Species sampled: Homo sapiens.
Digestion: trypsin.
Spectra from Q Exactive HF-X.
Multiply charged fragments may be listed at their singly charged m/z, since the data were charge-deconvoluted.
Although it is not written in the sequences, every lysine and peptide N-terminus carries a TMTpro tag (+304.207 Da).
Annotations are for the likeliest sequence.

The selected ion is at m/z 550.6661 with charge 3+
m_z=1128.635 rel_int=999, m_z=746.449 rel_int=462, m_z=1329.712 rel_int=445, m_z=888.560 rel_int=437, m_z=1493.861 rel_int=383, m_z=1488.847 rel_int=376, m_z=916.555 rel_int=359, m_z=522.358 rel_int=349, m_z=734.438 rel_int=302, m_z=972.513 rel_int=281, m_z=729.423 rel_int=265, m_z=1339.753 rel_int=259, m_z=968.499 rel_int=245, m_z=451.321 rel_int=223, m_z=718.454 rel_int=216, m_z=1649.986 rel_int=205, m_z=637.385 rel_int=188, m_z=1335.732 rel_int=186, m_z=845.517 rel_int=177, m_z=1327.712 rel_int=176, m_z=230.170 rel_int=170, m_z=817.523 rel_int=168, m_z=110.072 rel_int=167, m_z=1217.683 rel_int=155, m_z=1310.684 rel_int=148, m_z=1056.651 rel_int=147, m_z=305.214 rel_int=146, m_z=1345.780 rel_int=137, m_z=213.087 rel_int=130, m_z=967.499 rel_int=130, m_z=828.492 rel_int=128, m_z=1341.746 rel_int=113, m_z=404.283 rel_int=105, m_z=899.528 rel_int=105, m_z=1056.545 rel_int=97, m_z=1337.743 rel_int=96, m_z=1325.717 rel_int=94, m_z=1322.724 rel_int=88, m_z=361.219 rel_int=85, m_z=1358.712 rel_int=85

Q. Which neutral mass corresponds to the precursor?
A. The m/z less the proton mass (1.00728), all multiplied by 3, is 1648.976 Da.

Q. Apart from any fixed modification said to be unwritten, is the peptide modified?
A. No modifications to list.

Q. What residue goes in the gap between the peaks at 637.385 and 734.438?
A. The observed gap, 97.053, agrees with the residue mass of proline (P), 97.053.

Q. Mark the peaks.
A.
451.321,y1 +K
522.358,y2 +A
637.385,y3 +D
734.438,y4 +P
404.283,b1 +V
746.449,b4 +RGE
845.517,b5 +V
916.555,b6 +A
1128.635,b8 +PD
729.423,b4-NH3
828.492,b5-NH3
899.528,b6-NH3
718.454,a4
817.523,a5
888.560,a6
1649.986,precursor
213.087,internal-PD
305.214,cleaved tag

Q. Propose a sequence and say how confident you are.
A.
  VRGEVAPDAK, probability 0.99

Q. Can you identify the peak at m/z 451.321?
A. Peak at m/z 451.321, assigned y1: the last residue (K), charge 1+.

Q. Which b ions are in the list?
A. b1, b4, b5, b6 and b8.